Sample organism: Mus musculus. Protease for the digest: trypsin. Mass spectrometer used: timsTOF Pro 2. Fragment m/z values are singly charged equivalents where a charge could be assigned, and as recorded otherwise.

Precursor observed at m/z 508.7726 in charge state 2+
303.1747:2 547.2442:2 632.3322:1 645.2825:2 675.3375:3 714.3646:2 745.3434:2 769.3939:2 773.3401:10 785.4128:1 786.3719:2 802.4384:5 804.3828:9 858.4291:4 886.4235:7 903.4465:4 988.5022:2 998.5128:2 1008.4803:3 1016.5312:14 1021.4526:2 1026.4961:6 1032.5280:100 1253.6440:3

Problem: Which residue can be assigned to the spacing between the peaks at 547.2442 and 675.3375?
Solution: The two peaks differ by 128.0933; this matches lysine (K), residue mass 128.0950.

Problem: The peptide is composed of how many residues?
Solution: Residue count: 8.

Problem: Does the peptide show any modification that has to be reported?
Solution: No, there is none to report.

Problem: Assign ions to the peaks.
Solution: 303.1747 y2 +QR | 547.2442 y4 +ED | 675.3375 y5 +K | 804.3828 y6 +E | 903.4465 y7 +V | 714.3646 b6 | 786.3719 y6-H2O | 886.4235 y7-NH3 | 1016.5312 precursor

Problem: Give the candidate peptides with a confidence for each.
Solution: LVEKEDQR, probability 0.99

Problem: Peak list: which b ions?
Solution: b6.

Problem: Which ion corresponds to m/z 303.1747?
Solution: Peak m/z 303.1747 -> y2: the last 2 residues (QR), charge 1+.